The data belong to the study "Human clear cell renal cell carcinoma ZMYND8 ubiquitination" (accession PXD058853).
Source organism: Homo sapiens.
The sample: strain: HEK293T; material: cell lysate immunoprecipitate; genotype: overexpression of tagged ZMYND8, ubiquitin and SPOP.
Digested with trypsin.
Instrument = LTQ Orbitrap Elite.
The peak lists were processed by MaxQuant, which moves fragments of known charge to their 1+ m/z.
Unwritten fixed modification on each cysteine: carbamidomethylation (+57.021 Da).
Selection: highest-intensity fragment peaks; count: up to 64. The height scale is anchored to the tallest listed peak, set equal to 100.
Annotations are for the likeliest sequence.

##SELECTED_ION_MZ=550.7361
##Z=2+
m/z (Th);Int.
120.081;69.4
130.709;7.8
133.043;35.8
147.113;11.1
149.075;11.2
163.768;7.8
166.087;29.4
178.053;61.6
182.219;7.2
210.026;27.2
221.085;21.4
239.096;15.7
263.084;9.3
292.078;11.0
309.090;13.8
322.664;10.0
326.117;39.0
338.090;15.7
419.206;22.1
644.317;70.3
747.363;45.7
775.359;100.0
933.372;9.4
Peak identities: 166.09 = y1 +F, 326.12 = y2 +C, 419.21 = b3 +FRD, 644.32 = b5 +PQ, 322.66 = b5++, 775.36 = b6 +M, 747.36 = a6, 292.08 = int MC, 120.08 = Imm-F, 133.04 = Imm-C(cam)
Peptide call: FRDPQMCF
Estimated confidence: 98%
Elemental formula: C48H69N13O13S2 | Matched intensity: 66% | Cleavages seen: 4 of 7 | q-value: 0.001 | Protein's organism: Homo sapiens | Cleavage: one end was not made by the enzyme